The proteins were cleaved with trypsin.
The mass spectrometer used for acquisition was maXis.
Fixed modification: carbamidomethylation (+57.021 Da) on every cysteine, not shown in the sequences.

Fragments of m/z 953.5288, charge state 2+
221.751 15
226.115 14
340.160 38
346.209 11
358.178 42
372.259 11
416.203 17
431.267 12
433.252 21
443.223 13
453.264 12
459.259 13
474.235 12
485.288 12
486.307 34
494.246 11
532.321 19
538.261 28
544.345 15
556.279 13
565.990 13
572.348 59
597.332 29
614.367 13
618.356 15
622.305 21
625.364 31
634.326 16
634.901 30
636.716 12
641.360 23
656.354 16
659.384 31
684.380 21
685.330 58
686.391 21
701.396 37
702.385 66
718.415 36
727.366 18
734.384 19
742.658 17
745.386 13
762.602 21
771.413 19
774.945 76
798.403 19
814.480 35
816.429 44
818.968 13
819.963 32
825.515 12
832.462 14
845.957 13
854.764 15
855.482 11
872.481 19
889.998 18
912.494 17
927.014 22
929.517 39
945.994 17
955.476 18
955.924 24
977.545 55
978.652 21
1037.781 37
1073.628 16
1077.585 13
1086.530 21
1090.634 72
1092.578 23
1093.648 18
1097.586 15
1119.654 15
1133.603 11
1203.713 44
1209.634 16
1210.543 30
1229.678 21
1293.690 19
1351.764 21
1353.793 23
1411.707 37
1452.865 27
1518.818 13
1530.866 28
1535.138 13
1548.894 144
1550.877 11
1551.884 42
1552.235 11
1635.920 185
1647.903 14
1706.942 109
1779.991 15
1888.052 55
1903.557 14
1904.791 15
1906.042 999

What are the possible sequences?
- GAAASPTFLLYLSQNKPK (confidence 99%)

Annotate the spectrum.
precursor	1906.042
y14	1635.920
y13	1548.894
y15	1706.942
y13^2+	774.945
y9	1090.634
PTFLL internal	572.348
b8-H2O	685.330
y8	977.545
b9	816.429
y10	1203.713
b5	358.178
b10	929.517
b5-H2O	340.160
y6	701.396
y7	814.480
y4	486.307
y5-NH3	597.332
b7-H2O	538.261
y13-H2O	1530.866
b11	1092.578
y6-NH3	684.380
y5	614.367
PTFL internal	459.259
b7	556.279
y3	372.259